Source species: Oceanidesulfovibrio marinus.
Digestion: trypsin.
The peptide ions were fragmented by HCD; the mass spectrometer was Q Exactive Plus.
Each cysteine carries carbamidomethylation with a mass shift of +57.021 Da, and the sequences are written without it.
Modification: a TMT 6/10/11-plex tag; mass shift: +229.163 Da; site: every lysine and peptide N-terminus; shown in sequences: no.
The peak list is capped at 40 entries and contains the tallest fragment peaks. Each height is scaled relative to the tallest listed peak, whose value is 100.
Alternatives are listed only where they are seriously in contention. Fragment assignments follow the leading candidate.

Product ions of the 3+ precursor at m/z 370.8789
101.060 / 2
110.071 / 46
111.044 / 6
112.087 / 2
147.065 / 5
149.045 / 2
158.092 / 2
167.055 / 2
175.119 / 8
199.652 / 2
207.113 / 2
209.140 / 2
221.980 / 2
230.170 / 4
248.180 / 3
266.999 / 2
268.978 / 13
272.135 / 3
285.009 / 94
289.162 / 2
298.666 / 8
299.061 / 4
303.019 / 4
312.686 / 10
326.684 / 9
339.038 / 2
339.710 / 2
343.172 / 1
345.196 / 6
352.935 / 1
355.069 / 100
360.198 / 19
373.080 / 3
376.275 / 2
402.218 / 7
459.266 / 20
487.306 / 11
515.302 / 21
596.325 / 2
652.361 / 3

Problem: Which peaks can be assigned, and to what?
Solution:
y1: 175.119
y2: 289.162
y3: 360.198
y4: 459.266
y5: 596.325
y5++: 298.666
b1: 345.196
b2: 402.218
b3: 515.302
b4: 652.361
b4++: 326.684
y1-NH3: 158.092
y2-NH3: 272.135
y3-NH3: 343.172
a3: 487.306
immonium H: 110.071
immonium R-NH3: 112.087
cleaved tag: 230.170

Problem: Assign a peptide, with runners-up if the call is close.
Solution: N(+0.98)GLHVANR
Confidence in the match: confident

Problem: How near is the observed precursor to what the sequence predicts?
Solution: m/z (calc) = 370.8788; error = +0.4 ppm.